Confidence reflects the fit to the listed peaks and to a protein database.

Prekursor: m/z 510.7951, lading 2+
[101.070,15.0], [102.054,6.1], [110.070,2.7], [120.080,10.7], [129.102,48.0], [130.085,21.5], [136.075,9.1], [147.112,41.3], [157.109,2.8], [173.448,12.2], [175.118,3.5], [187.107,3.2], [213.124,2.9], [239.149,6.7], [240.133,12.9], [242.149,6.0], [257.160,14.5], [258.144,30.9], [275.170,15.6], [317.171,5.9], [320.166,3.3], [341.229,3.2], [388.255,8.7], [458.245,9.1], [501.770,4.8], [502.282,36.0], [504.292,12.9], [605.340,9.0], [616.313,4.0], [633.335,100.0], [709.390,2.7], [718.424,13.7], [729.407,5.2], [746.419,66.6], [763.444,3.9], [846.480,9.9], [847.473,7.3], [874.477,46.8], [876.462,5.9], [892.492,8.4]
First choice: RLAYEIQK (99%)
Monoisotopic mass: 1019.5764 Da | Mass error: -0.7 ppm | Explained intensity: 83% | Cleavages seen: 5 of 7 | Measured neutral mass: 1019.576 Da | Stretches of unproven order: R1-A3
Assignments: 101.070 Q immonium; 102.054 E immonium; 129.102 y1-H2O; 130.085 y1-NH3; 136.075 Y immonium; 147.112 y1; 242.149 int(IQ); 257.160 y2-H2O; 258.144 y2-NH3; 275.170 y2; 317.171 b5++; 341.229 b3; 388.255 y3; 502.282 parent-NH3++; 504.292 b4; 605.340 a5; 616.313 b5-NH3; 633.335 b5; 718.424 a6; 746.419 b6; 846.480 a7; 874.477 b7

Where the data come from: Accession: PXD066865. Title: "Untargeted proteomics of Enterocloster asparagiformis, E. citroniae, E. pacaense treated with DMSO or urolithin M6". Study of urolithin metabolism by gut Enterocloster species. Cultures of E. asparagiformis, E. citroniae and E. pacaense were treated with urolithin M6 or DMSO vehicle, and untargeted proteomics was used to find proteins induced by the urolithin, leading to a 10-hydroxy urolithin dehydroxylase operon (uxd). Sample details: material: cell lysate; treatment: vehicle (DMSO); time: 4 h. Proteolysis: trypsin. MS instrument: Orbitrap Fusion.